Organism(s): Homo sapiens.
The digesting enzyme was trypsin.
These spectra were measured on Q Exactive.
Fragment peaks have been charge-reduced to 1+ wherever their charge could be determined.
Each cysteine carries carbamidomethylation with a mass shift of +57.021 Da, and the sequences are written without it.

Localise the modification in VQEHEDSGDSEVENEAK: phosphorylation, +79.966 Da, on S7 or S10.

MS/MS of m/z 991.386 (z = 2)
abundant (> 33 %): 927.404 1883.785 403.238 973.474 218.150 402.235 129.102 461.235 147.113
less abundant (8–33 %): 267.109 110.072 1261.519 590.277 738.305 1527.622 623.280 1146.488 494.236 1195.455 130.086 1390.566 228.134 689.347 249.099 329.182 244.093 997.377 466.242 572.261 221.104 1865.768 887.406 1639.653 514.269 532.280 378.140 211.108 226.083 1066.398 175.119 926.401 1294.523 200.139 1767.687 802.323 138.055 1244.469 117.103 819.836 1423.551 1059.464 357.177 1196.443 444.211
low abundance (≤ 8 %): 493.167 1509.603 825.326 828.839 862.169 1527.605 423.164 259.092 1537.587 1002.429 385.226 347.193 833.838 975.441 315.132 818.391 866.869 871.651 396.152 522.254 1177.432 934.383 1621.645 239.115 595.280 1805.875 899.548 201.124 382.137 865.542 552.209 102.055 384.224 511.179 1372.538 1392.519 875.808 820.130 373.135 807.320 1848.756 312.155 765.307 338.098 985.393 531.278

The site is S10, that is, VQEHEDSGDS[Phospho]EVENEAK. S10 fits y_8 at 985.393 and b_9 at 997.377; the alternative, S7, fails to.

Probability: 99%
Ions assigned: y_1 (147.113) | y_2 (218.150) | y_3 (347.193) | y_4 (461.235) | y_5 (590.277) | y_6 (689.347) | y_7 (818.391) | y_8 (985.393) | y_11 (1244.469) | b_2 (228.134) | b_3 (357.177) | b_4 (494.236) | b_5 (623.280) | b_6 (738.305) | b_9 (997.377) | y_1-18 (129.102) | y_1-17 (130.086) | y_2-17 (201.124) | y_4-17 (444.211) | y_8-98 (887.406) | y_9-98 (1002.429) | y_10-98 (1059.464) | y_11-98 (1146.488) | y_12-98 (1261.519) | y_13-98 (1390.566) | y_14-98 (1527.622) | y_15-98(2+) (828.839) | b_2-17 (211.108) | b_7-18 (807.320) | b_11-98 (1195.455) | b_12-98 (1294.523) | b_13-98 (1423.551) | a_2 (200.139) | a_3 (329.182) | a_4 (466.242) | a_5 (595.280) | int. EN-18 (226.083) | int. EH-28 (239.115) | int. EN (244.093) | int. EH-18 (249.099) | int. EH (267.109) | int. NEA (315.132) | int. ENE (373.135) | int. EHE-18 (378.140) | int. HED (382.137) | int. EHE (396.152) | int. EHED (511.179) | Imm-E (102.055) | Imm-H (110.072)